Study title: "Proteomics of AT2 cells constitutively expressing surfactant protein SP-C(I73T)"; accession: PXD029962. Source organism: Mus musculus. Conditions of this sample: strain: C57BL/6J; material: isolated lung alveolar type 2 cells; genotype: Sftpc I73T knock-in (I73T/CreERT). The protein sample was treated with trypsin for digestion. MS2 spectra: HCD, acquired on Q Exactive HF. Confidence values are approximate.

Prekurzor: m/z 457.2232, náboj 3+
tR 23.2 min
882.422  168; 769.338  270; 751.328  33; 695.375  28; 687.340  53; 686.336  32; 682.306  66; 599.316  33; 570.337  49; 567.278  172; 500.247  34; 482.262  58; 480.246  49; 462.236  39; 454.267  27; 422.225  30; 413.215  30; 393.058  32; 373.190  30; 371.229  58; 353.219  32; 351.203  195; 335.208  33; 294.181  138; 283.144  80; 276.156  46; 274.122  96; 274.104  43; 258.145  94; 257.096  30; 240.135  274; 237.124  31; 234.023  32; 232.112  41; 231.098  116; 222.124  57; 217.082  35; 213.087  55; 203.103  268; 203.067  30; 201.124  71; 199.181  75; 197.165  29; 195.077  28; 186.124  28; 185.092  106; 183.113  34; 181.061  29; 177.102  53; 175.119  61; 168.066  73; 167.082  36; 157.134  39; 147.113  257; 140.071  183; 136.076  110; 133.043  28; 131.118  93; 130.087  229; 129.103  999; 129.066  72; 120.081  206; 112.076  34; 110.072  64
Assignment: TEEKISDSEGFK [0.99]
Mods: none; Formula: C58H92N14O24; Monoisotopic mass: 1368.6409 Da; From protein: Splicing factor, proline- and glutamine-rich (Sfpq, Q8VIJ6); Organism: Mus musculus; Measured neutral mass: 1368.648 Da; Order taken from the database: T1-E2, E3-K4
Assigned peaks: y1-H2O+ = 129.103 | y7+ = 769.338 | a2+ = 203.103 | y1+ = 147.113 | y1-NH3+ = 130.087 | immonium F = 120.081 | y3+ = 351.203 | y5+ = 567.278 | y8+ = 882.422 | y2+ = 294.181 | b2+ = 231.098 | y6+ = 682.306 | internal EKI = 371.229 | b2-H2O+ = 213.087 | y4+ = 480.246 | internal SEG = 274.104 | y4-NH3++ = 232.112 | y4-H2O+ = 462.236 | y7-H2O+ = 751.328 | internal EKI-H2O = 353.219